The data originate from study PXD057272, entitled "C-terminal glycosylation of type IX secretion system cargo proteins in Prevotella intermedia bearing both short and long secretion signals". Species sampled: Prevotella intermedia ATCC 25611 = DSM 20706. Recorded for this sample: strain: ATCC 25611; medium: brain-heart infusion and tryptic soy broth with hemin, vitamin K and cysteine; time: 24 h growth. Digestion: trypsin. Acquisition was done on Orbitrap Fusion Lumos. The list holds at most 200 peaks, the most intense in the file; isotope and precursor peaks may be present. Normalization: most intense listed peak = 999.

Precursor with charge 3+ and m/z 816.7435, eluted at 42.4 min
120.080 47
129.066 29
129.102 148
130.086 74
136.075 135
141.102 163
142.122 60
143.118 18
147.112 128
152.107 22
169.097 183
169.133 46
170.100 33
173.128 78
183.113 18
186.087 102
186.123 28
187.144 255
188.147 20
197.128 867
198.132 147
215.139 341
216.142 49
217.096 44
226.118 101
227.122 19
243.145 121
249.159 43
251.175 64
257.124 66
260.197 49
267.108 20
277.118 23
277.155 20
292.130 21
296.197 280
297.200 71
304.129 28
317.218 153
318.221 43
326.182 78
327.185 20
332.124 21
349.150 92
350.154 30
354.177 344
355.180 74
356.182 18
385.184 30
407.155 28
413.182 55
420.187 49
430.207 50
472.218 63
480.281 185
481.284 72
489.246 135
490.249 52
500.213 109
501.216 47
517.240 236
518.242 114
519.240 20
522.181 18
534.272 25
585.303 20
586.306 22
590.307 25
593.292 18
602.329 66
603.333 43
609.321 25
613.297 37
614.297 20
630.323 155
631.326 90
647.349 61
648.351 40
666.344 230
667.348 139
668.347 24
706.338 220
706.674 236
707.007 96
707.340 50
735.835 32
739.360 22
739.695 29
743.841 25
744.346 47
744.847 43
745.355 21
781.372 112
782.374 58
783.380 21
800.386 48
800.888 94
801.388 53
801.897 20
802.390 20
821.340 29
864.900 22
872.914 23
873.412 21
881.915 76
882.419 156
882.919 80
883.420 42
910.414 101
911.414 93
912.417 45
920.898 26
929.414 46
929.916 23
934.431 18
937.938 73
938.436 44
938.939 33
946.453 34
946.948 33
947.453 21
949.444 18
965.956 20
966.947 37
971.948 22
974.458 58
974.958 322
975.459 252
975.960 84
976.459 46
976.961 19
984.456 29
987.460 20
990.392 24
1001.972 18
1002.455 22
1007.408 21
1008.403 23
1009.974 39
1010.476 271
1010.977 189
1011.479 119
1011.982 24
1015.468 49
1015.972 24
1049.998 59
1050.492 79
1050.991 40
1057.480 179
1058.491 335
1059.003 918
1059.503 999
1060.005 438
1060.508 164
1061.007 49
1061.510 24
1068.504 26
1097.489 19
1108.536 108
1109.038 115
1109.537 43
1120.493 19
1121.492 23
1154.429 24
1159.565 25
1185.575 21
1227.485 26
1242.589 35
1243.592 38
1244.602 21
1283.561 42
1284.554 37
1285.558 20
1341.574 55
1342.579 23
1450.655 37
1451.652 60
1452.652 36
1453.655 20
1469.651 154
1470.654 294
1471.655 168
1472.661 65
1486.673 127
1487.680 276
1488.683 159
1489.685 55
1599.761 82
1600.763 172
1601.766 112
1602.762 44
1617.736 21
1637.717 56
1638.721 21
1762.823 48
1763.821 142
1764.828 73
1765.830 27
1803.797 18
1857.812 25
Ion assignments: 147.112 = y(1) | 186.123 = b(2) | 243.145 = b(3) | 1243.592 = b(12) | 1486.673 = b(14) | 743.841 = b(14)++ | 1599.761 = b(15) | 800.386 = b(15)++ | 129.102 = y(1)-H2O | 130.086 = y(1)-NH3 | 630.323 = y(11)-NH3++ | 169.097 = b(2)-NH3 | 226.118 = b(3)-NH3 | 613.297 = b(12)-H2O++ | 1469.651 = b(14)-NH3 | 120.080 = imm F | 170.100 = b(2)-NH3 isotope | 227.122 = b(3)-NH3 isotope | 1244.602 = b(12) isotope
Top hit: KGGNM(ox)PC(cam)ILNAANEIVNEGFRK [0.90]
Mods: oxidation on M5 and carbamidomethylation on C7 | Theoretical neutral mass: 2447.2049 Da | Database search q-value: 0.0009 | Protein's organism: Prevotella intermedia | Precursor neutral mass: 2447.209 Da | Order not fixed by the main ion series: K1-G2, N4-A12, N13-E14, V16-R21